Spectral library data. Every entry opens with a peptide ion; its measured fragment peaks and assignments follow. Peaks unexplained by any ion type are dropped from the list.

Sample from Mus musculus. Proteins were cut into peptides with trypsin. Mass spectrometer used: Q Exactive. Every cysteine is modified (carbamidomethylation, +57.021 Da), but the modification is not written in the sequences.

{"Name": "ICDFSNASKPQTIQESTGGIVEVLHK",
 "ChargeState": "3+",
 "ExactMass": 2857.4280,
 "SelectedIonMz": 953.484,
 "mz_values": [216.135, 226.119, 229.116, 230.114, 235.108, 246.127, 251.152, 266.162, 274.122, 276.065, 284.172, 309.155, 327.164, 360.154, 389.150, 397.257, 423.135, 440.250, 496.323, 508.225, 536.218, 625.364, 724.439, 808.325, 909.482, 951.563, 1052.610, 1139.643, 1268.687, 1293.164, 1293.674, 1379.729, 1396.750, 1835.995],
 "intensity_values": [14, 36, 12, 8, 13, 14, 32, 21, 88, 66, 85, 10, 26, 10, 100, 37, 36, 11, 38, 19, 16, 18, 49, 17, 14, 71, 68, 61, 46, 16, 33, 37, 20, 53],
 "ann": ["SK internal", "PQ internal", "VE internal", "QT internal", "FS internal", "a(2)", "LH internal", "y(2)-H2O", "b(2)", "CD internal", "y(2)", "PQT-H2O internal", "PQT internal", "SNAS internal", "b(3)", "y(3)", "CDF internal", "PQTI internal", "y(4)", "a(4)", "b(4)", "y(5)", "y(6)", "b(7)", "y(17)-H2O^2", "y(9)", "y(10)", "y(11)", "y(12)", "y(24)^2", "y(24)^2 isotope", "y(13)-NH3", "y(13)", "y(17)"]}
Reliability: confident, 99%

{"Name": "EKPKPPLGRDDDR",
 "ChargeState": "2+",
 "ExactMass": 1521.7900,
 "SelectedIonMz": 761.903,
 "mz_values": [175.119, 226.155, 290.146, 405.173, 483.295, 511.760, 512.249, 520.763, 633.334, 697.382, 752.899, 753.396, 1022.498, 1023.486, 1040.518, 1118.640, 1233.657, 1348.691],
 "intensity_values": [100, 73, 96, 17, 5, 4, 15, 26, 34, 25, 87, 95, 7, 8, 13, 6, 21, 17],
 "ann": ["y(1)", "KP internal", "y(2)", "y(3)", "b(4)", "y(9)-H2O^2", "y(9)-NH3^2", "y(9)^2", "y(11)^2", "y(12)^2", "precursor-H2O^2", "precursor-NH3^2", "y(9)-H2O", "y(9)-NH3", "y(9)", "b(10)", "b(11)", "b(12)"]}
Reliability: confident, 99%

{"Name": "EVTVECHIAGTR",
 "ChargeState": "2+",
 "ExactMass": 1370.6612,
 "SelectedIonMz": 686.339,
 "mz_values": [110.072, 112.087, 175.119, 185.129, 201.124, 211.108, 229.119, 312.155, 330.167, 333.187, 404.226, 411.223, 463.218, 472.226, 517.310, 572.283, 654.367, 814.395, 943.447, 1042.502],
 "intensity_values": [63, 7, 35, 9, 100, 8, 37, 33, 21, 10, 37, 9, 12, 8, 22, 27, 31, 31, 52, 8],
 "ann": ["immonium H", "immonium R-NH3", "y(1)", "IA internal", "a(2)", "b(2)-H2O", "b(2)", "b(3)-H2O", "b(3)", "y(3)", "y(4)", "b(4)-H2O", "y(8)-H2O^2", "y(8)^2", "y(5)", "y(10)^2", "y(6)", "y(7)", "y(8)", "y(9)"]}
Reliability: confident, 99%

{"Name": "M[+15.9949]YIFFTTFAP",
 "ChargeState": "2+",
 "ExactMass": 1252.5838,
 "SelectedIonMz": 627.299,
 "mz_values": [116.071, 120.081, 136.076, 187.108, 219.112, 261.161, 283.112, 311.106, 424.190, 571.255],
 "intensity_values": [100, 91, 10, 16, 2, 2, 8, 6, 12, 6],
 "ann": ["y(1)", "immonium F", "immonium Y", "y(2)", "FA internal", "IF internal", "a(2)", "b(2)", "b(3)", "b(4)"]}
Reliability: confident, 99%